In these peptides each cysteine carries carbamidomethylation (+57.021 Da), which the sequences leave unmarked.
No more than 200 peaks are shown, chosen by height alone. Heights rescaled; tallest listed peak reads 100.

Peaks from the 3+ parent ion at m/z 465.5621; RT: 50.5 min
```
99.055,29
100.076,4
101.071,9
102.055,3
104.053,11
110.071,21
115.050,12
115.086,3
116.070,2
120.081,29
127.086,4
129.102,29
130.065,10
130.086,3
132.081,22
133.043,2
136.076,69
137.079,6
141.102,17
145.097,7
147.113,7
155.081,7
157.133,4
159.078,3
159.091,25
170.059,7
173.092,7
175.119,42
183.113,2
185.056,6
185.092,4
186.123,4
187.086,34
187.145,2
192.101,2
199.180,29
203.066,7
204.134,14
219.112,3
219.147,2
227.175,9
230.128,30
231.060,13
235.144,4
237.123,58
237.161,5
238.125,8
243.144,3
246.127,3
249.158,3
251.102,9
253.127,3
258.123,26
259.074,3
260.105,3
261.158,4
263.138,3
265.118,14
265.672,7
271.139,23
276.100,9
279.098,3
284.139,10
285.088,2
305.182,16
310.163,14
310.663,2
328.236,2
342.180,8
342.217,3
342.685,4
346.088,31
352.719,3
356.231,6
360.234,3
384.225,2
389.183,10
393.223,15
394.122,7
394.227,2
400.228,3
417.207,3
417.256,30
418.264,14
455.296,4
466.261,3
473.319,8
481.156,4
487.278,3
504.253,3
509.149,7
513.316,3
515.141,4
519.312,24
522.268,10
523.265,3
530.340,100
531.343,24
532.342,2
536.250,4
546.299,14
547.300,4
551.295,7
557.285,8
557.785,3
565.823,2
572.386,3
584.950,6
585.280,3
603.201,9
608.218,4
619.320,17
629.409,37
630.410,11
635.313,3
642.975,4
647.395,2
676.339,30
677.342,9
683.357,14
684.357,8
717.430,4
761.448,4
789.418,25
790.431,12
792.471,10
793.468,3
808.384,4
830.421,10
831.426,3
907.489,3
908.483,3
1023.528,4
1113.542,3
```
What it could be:
* AWDDDYVLK[GG]R (confidence 0.99)
Elemental formula: C62H91N17O20
Calculated mass: 1393.6626 Da
Precursor error: +1.3 ppm
Species: Mus musculus
Precursor neutral mass: 1393.664 Da
Stretches of unproven order: A1-W2
Assignments:
mz,ion
175.119,y1
417.256,y2
530.340,y3
265.672,y3(2+)
629.409,y4
792.471,y5
907.489,y6
258.123,b2
603.201,b5
400.228,y2-17
513.316,y3-17
230.128,a2
346.088,int DDD
394.122,int DDY
455.296,int VLK[GG]
509.149,int DDDY
136.076,imm(Y)
159.091,imm(W)
137.079,imm(Y)+i
418.264,y2+i
531.343,y3+i
532.342,y3+2i
630.410,y4+i
793.468,y5+i

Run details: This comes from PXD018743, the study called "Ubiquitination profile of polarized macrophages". The sample was prepared from Mus musculus. The digesting enzyme was trypsin. Fragmentation: HCD; instrument: Q Exactive.